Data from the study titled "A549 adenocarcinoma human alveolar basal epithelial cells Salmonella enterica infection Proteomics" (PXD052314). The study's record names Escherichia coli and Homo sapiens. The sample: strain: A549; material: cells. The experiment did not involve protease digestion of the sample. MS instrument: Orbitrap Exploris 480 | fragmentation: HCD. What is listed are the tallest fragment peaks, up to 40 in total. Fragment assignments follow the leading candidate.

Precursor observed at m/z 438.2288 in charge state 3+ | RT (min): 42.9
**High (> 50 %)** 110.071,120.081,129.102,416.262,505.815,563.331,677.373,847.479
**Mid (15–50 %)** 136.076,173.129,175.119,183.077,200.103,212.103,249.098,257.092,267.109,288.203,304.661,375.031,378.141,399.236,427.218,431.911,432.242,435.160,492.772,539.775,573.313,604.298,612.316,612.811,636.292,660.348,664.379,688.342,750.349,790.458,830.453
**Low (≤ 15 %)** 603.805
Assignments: Imm-H 110.071 | Imm-F 120.081 | b2-NH3 183.077 | b2 200.103 | int EH-H2O 249.098 | int EH 267.109 | y2 288.203 | y3-NH3 399.236 | y3 416.262 | y8++ 492.772 | y4 563.331 | y10-H2O++ 612.316 | y10-NH3++ 612.811 | y5-NH3 660.348 | y5 677.373 | b7 750.349 | y6 790.458 | y7-NH3 830.453 | y7 847.479
Peptide matches:
- AQEHGLNFQRL, 99%
Modifications: none; Elemental formula: C57H89N19O17; Theoretical neutral mass: 1311.6684 Da; Matched intensity: 56%; Bonds covered: 8 of 10; From protein: Phosphomevalonate kinase (PMVK, Q15126); Protein's organism: Homo sapiens; Precursor neutral mass: 1311.665 Da; Order not shown by the fragments: A1-Q2, R10-L11